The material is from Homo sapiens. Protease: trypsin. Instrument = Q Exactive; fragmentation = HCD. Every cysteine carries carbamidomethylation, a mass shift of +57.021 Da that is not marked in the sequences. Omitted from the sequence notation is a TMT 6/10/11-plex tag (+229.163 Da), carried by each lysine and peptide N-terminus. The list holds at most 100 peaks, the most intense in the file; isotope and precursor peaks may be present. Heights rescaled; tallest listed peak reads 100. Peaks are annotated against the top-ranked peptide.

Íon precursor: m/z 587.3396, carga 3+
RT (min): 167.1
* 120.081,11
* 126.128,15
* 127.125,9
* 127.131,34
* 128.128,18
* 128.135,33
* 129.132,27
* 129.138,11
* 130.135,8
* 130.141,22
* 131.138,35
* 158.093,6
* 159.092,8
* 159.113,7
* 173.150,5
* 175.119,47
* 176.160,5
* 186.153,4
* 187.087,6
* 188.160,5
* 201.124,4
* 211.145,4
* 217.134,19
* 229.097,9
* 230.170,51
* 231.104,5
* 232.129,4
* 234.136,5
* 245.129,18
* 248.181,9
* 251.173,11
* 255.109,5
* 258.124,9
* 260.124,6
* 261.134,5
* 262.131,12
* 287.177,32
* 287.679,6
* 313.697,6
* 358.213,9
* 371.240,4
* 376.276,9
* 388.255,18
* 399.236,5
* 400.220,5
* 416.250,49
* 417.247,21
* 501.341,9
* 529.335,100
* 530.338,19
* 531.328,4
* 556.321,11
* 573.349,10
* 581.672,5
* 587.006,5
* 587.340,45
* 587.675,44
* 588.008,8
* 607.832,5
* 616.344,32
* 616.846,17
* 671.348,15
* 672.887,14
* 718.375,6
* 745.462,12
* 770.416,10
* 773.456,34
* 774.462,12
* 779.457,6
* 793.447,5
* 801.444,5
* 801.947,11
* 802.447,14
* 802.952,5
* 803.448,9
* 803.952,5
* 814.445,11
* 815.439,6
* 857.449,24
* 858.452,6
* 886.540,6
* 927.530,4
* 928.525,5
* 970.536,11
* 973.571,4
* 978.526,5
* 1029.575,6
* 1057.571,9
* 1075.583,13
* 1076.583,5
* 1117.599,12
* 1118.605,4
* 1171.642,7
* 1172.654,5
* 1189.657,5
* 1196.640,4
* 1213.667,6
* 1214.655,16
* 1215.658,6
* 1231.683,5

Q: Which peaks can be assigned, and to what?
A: 529.335: b2, 230.170: whole tag, 416.250: b1, 175.119: y1, 587.340: precursor+++, 587.675: precursor+++ isotope, 131.138: reporter ion, 773.456: b4, 127.131: reporter ion, 128.135: reporter ion, 616.344: y10++, 287.177: y4++, 129.132: reporter ion, 857.449: y7-NH3, 130.141: reporter ion, 417.247: y3, 217.134: internal-PF-CO, 530.338: b2 isotope, 128.128: reporter ion, 245.129: internal-PF, 388.255: a1, 616.846: y10++ isotope, 1214.655: y10-NH3, 126.128: reporter ion, 671.348: y5-NH3, 672.887: y11++, 774.462: b4 isotope, 745.462: a4, 1117.599: y9-NH3, 970.536: y8-NH3, 556.321: y4-NH3, 120.081: Imm-F, 129.138: reporter ion, 573.349: y4, 770.416: y6-NH3, 501.341: a2, 127.125: reporter ion, 358.213: internal-LPF, 130.135: reporter ion, 588.008: precursor+++ 2nd isotope, 159.092: Imm-W, 1215.658: y10-NH3 isotope, 858.452: y7-NH3 isotope, 1213.667: y10-H2O, 158.093: y1-NH3, 287.679: y4++ isotope, 886.540: b5, 399.236: y3-H2O, 607.832: y10-NH3++, 1231.683: y10, 793.447: b11++, 400.220: y3-NH3, 1118.605: y9-NH3 isotope, 211.145: internal-LP, 201.124: internal-LS, 973.571: b6

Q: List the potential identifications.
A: WLPFLSVDRLER
Confidence in the match: very strong

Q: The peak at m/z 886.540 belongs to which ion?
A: m/z 886.540 is due to b5, that is, the first 5 residues (WLPFL), charge 1+.